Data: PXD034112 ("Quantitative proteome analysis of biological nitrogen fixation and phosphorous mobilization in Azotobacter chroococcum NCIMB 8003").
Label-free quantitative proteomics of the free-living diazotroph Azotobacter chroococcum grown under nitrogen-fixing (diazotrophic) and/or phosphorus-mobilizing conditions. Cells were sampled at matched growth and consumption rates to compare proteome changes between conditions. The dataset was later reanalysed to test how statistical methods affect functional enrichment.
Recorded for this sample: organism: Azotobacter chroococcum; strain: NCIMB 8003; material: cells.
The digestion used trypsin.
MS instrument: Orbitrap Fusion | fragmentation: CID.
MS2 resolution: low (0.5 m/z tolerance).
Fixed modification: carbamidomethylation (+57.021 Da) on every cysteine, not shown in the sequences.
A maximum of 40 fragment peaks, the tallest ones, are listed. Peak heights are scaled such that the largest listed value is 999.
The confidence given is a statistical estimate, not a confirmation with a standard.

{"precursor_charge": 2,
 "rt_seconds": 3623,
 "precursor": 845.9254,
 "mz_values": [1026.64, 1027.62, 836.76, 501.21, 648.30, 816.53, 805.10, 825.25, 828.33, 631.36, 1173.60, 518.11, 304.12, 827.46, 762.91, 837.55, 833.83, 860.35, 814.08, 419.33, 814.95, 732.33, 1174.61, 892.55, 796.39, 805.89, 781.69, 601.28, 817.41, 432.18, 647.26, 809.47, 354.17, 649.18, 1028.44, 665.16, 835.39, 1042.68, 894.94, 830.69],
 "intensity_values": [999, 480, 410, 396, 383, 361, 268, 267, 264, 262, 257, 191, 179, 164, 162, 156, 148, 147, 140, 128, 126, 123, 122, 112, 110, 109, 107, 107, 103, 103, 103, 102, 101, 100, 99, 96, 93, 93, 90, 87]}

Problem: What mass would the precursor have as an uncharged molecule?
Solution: 1689.836 Da [(m/z − 1.00728) × 2].

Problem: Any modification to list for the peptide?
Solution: Yes, report oxidation on M6.

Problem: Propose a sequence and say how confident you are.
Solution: QGGQFM(+15.99)PLGQIVDER (99%)

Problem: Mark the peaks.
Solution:
304.12,y2
354.17,b4-NH3
419.33,y3
501.21,b5-NH3 or y4-NH3
518.11,b5 or y4
631.36,y5
647.26,b6-H2O
648.30,b6-NH3
649.18,b6-NH3 iso1
665.16,b6
816.53,y7
817.41,y7 iso1
836.76,p-H2O^2
1026.64,y9
1027.62,y9 iso1
1173.60,y10 or b11

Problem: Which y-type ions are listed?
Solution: y2, y3, y5, y7 and y9.